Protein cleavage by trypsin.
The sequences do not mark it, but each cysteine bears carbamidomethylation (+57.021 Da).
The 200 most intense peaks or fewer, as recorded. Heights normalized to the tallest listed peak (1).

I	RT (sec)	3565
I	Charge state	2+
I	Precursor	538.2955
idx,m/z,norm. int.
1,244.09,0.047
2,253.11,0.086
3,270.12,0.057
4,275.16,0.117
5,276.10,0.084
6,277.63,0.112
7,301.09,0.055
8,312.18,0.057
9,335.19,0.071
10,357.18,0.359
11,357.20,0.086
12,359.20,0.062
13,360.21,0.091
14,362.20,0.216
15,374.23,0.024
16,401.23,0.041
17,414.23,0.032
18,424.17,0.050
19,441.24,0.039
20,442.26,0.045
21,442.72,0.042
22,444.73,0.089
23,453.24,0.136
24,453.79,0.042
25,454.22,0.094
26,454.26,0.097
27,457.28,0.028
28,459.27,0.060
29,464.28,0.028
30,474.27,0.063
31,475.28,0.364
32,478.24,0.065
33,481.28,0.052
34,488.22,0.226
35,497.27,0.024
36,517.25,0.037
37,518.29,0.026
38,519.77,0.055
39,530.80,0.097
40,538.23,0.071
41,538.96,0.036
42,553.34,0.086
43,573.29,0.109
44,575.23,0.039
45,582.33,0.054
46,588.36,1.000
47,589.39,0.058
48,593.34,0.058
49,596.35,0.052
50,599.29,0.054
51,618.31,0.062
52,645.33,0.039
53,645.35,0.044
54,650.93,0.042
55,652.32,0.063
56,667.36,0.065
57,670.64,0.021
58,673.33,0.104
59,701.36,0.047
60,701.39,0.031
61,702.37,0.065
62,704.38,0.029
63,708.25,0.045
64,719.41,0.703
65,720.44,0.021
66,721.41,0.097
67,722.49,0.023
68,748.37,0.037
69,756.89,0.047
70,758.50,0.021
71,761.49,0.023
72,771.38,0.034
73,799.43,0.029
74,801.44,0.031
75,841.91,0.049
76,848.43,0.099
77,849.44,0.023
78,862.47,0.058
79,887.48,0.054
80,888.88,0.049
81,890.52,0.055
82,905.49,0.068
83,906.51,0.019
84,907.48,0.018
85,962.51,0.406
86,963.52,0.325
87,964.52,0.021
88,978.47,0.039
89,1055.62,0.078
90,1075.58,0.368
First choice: IGWMILSGAK (firm)
Modifications: none
Formula: C50H82N12O12S
Theoretical neutral mass: 1074.5896 Da
Precursor error: -12.2 ppm
Matched intensity: 51%
Bonds covered: 7 of 9
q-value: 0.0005
Measured neutral mass: 1074.576 Da
Identified fragments:
588.36	y6
719.41	y7
962.51	y9
1075.58	precursor
475.28	y5
963.52	y9 isotope
488.22	b4
362.20	y4
453.24	y8++
360.21	y7++
444.73	y8-NH3++
357.20	b3
905.49	y8
702.37	y7-NH3
887.48	y8-H2O
701.39	y7-H2O
801.44	b7
457.28	y5-H2O
964.52	y9 2nd isotope